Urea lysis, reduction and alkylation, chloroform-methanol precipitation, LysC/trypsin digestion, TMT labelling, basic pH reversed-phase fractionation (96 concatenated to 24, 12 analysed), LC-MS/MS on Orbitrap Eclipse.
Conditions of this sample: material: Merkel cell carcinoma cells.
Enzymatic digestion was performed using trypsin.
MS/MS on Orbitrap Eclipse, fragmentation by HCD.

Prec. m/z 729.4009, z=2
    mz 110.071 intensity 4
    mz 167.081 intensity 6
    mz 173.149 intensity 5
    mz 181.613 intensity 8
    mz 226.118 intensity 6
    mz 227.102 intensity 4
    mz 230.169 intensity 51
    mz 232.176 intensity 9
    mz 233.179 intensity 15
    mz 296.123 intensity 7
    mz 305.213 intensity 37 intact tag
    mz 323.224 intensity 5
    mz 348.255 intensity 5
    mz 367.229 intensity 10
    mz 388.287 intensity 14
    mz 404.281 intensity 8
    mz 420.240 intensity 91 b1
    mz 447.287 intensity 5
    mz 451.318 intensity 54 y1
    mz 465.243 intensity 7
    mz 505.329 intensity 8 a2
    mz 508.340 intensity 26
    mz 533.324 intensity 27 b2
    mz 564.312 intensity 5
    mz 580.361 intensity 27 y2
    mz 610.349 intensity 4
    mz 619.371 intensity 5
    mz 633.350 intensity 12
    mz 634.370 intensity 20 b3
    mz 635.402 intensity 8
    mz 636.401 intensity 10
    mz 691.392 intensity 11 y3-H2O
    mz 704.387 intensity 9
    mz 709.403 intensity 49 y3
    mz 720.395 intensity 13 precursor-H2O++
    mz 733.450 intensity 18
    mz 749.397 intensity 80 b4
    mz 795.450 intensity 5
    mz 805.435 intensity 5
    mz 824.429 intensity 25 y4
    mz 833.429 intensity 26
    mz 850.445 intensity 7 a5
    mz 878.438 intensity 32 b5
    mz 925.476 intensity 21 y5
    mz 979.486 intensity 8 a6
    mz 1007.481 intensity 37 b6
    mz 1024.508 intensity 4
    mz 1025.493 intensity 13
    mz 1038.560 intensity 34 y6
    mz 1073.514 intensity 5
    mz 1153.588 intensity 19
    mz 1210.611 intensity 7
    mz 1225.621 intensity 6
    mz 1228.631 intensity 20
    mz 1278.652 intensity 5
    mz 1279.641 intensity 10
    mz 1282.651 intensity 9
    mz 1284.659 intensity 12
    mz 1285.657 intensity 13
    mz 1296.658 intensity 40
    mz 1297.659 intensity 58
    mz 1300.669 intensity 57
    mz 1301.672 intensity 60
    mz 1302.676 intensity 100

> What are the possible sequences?
(+304.21)-DLTDEEK(+304.21)
Certainty: secure

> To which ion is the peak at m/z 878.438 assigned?
The signal at m/z 878.438 is annotated b5: the first 5 residues (DLTDE), charge 1+.

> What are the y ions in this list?
y1, y2, y3, y4, y5 and y6.